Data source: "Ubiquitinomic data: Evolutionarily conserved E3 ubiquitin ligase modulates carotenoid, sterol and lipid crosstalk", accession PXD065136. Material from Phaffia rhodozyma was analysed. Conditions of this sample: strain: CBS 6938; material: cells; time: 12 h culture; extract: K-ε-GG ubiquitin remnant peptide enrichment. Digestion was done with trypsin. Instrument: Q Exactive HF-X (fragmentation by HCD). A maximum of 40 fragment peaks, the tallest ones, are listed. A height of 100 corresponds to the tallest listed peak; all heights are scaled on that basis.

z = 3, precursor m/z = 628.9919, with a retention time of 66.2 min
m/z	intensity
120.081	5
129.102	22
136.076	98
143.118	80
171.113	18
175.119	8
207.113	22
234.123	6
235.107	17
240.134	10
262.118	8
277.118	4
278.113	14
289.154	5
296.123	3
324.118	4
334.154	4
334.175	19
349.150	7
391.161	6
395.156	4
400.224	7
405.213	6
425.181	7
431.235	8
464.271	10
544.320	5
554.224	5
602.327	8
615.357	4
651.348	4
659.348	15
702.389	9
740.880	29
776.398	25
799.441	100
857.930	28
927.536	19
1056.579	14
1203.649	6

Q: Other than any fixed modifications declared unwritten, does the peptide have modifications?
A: None.

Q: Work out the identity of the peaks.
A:
y7	799.441
imm(Y)	136.076
a2	143.118
y12++	740.880
y14++	857.930
y13++	776.398
internal YA-CO	207.113
y8	927.536
b3	334.175
b2	171.113
internal YA	235.107
y11++	659.348
internal YN	278.113
y9	1056.579
y8++	464.271
y6	702.389
y10++	602.327
y3	431.235
y1	175.119
internal NF	262.118
y7++	400.224
internal YNF	425.181
internal AYN	349.150
b4	405.213
internal NFE	391.161
y10	1203.649
internal NF-CO	234.123
imm(F)	120.081
y4	544.320
internal YNFE	554.224
y5	615.357
internal FE	277.118

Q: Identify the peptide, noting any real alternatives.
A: GIYAYNFEKPSAIQQR (prob. 0.99)

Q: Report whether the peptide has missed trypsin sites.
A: None present.

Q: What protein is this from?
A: RNA helicase (A0A0F7SRP4), residues 37 to 52.